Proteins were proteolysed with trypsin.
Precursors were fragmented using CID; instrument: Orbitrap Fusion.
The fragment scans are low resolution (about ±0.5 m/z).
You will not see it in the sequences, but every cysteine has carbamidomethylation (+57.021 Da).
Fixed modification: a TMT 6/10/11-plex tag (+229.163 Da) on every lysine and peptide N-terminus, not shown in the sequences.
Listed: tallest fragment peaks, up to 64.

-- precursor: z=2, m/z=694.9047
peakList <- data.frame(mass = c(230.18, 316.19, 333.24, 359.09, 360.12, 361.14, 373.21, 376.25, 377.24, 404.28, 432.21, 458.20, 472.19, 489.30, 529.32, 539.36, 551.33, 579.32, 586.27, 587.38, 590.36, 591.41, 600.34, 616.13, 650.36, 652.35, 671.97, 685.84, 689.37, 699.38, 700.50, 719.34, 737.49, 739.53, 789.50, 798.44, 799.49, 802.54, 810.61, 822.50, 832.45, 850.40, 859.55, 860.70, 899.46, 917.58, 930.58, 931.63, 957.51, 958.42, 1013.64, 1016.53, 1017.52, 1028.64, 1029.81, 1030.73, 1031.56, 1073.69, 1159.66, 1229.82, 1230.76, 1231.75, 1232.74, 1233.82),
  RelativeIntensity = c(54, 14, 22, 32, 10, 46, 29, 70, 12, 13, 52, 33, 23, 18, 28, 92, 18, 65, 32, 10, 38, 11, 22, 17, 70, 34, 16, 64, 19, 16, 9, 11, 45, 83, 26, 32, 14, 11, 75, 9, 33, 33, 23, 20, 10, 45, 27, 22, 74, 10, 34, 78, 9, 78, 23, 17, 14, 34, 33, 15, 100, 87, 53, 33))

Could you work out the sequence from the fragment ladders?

Converting the precursor at m/z 694.9047 (2+) to neutral mass gives 1387.795 Da.

Reading from the C-terminal end, the y series starts at water plus a proton (19.018):
y1 376.25: +357.23 = K(+229.16)
y2 539.36: +163.11 = Y
y3 652.35: +112.99 = L/I
y4 739.53: +87.18 = S
y5 810.61: +71.08 = A
y6 957.51: +146.90 = F
y7 1028.64: +71.13 = A
Gap from the last y ion to MH+: 360.16 = M with the terminal +229.16

In the b series, reading runs from the N-terminus and begins at a proton (1.007):
b1 361.14: +360.13 = M with the terminal +229.16
b2 432.21: +71.07 = A
b3 579.32: +147.11 = F
b4 650.36: +71.04 = A
b5 737.49: +87.13 = S
b6 850.40: +112.91 = L/I
b7 1013.64: +163.24 = Y
Subtracting water and the last b ion from MH+: 357.15 = K(+229.16)

Spectrum assigned to MAFASIYK (calc. 1387.794 Da). The steps do not tell L from I, so the letters chosen there are not shown by the ladders.

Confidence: very high
Fragment annotation: y2 539.36, y4 739.53, y7 1028.64, y5 810.61, y6 957.51, y1 376.25, b4 650.36, b3 579.32, parent-18^2 685.84, b2 432.21, b1 361.14, b5 737.49, b7 1013.64, y3 652.35, b6-18 832.45, b6 850.40, y7 iso1 1029.81, a1 333.24, a3 551.33, a2 404.28, y1 iso1 377.24, b5-18 719.34, y6 iso1 958.42, a6 822.50